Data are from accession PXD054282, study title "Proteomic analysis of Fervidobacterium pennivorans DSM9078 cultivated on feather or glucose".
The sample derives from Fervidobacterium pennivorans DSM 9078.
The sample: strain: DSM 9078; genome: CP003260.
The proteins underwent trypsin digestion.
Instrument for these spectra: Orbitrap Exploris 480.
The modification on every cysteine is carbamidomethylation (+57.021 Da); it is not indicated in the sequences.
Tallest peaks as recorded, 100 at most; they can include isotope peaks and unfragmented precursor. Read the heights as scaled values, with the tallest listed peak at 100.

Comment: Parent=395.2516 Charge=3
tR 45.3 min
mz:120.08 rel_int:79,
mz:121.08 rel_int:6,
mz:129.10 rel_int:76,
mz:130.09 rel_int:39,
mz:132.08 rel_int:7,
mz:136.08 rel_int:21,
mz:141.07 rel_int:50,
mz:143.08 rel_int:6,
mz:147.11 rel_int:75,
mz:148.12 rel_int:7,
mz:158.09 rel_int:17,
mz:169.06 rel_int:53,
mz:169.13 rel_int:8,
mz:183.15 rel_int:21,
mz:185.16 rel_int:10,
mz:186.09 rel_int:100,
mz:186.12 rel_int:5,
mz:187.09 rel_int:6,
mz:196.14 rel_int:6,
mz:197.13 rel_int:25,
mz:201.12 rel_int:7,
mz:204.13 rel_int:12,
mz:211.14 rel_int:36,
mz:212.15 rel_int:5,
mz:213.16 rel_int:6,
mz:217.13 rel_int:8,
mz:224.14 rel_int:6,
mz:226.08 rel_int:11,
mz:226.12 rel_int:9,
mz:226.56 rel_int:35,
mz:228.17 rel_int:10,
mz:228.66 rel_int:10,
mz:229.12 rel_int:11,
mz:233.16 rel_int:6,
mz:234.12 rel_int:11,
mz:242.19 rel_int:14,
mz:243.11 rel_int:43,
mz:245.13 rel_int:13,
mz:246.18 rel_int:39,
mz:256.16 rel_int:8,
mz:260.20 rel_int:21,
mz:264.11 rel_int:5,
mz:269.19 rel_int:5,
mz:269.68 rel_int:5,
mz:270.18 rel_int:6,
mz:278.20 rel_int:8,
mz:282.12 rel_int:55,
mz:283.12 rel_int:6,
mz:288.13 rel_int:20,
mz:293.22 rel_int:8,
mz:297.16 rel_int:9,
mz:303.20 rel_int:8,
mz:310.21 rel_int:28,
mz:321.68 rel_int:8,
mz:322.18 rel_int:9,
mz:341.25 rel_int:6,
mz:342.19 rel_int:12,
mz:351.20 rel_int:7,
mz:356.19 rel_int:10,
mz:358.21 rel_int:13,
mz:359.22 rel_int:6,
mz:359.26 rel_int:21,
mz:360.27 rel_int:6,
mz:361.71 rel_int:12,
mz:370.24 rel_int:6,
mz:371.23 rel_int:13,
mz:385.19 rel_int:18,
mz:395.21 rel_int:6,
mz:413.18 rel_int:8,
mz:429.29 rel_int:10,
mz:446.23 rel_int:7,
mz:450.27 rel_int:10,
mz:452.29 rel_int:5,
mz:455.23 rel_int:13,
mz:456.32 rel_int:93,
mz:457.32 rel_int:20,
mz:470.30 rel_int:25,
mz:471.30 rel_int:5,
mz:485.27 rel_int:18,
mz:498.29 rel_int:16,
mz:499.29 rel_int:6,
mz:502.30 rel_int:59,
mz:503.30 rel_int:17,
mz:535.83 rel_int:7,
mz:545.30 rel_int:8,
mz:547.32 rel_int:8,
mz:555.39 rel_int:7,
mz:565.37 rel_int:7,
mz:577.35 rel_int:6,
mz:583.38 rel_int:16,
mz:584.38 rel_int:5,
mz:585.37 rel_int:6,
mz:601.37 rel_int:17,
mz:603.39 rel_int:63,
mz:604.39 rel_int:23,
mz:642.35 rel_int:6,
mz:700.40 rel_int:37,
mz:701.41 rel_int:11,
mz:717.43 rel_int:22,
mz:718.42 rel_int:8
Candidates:
1) LKVELVNQIK (prob. 99%)
Modified residues: none
Chemical formula: C54H98N14O15
Monoisotopic mass: 1182.7336 Da
Error: -0.5 ppm
Intensity explained: 24%
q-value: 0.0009
From protein: Protein translocase subunit SecA (secA, H9UDU6)
Organism: Fervidobacterium pennivorans
Observed mass: 1182.733 Da
Matched peaks:
  129.10 y1-H2O
  147.11 y1
  502.30 y4
  130.09 y1-NH3
  470.30 b4
  260.20 y2
  485.27 y4-NH3
  601.37 y5
  503.30 y4 M+1
  583.38 b5
  242.19 b2
  371.23 y3-NH3
  555.39 a5
  148.12 y1 M+1
  565.37 b5-H2O
  535.83 y9++
  341.25 b3
  370.24 y3-H2O
  471.30 b4 M+1
  452.29 b4-H2O
  186.12 y3-NH3++
Probably co-isolated: ANFPLVK (2+, m/z 394.74): b2 186.09, y2 246.18, y3 359.26, y4 456.32, y5 603.39, y6 717.43